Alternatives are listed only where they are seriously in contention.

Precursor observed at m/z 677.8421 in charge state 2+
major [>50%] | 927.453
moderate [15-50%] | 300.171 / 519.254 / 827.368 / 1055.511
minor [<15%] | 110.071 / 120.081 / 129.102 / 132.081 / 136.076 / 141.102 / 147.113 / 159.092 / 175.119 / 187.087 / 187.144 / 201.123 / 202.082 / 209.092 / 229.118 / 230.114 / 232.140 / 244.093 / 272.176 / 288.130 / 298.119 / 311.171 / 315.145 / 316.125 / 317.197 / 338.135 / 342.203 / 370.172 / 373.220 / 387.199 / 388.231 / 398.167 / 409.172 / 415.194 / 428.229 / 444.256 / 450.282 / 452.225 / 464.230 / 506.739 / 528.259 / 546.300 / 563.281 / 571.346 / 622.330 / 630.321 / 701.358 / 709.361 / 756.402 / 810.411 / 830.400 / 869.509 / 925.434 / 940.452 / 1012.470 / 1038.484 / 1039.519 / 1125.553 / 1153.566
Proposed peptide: LWQPEAGEATPR - almost certain, 99%
Modifications: none | Molecular formula: C60H91N17O19 | Calculated mass: 1353.6677 Da | Bonds covered: 8 of 11 | Protein match: PML-RARA-regulated adapter molecule 1 (PRAM1, Q96QH2) | Species: Homo sapiens | Measured neutral mass: 1353.670 Da
What each peak is:
927.453: y9
300.171: b2
519.254: y10-H2O(2+)
1055.511: y10
428.229: b3
464.230: y9(2+)
630.321: y6
701.358: y7
315.145: int. WQ
1038.484: y10-NH3
444.256: y4
830.400: y8
175.119: y1
159.092: imm. W
373.220: y3
528.259: y10(2+)
Apparently also in the isolation window: NSNVIPYDYNR (2+), giving b2 202.082, b3 316.125, b4 415.194, y3 452.225, y6 827.368, y7 940.452, y8 1039.519, y9 1153.566

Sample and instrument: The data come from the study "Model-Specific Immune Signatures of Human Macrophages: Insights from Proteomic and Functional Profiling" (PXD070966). Origin (species): Homo sapiens. The sample: material: PBMC-derived macrophages; treatment: untreated; time: 48 h; medium: RPMI-1640 with 5% human serum and M-CSF. Protease used: trypsin. The instrument in this experiment was Orbitrap Exploris 480; ions were fragmented by HCD.